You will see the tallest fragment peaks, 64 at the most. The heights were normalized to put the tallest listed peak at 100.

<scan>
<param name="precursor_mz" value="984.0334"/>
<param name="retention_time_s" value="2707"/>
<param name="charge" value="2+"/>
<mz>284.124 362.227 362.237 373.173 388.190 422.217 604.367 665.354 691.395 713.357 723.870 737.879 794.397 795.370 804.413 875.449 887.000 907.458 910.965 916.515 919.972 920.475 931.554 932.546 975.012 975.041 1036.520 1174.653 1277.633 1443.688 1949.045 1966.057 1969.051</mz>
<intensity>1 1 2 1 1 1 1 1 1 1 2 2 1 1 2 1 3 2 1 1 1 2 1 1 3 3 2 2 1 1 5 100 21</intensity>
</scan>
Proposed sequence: HGVQELEIELQSQ[Deamidated]LSKK 75% or HGVQELEIELQ[Deamidated]SQLSKK 5% or other 20%
Fragment annotation under the best match: y3 362.237 | y5 604.367 | y6 691.395 | y8 932.546 | y10 1174.653 | y15++ 887.000 | b4 422.217 | b16++ 910.965 | b14-H2O++ 794.397 | prec-H2O++ 975.012

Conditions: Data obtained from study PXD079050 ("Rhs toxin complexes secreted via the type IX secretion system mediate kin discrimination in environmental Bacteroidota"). The sample was sourced from Chryseobacterium nematophagum. Sample conditions: material: culture supernatant (secreted proteins); time: overnight culture; extract: TCA precipitation. The digesting enzyme was trypsin. Instrument used: timsTOF HT.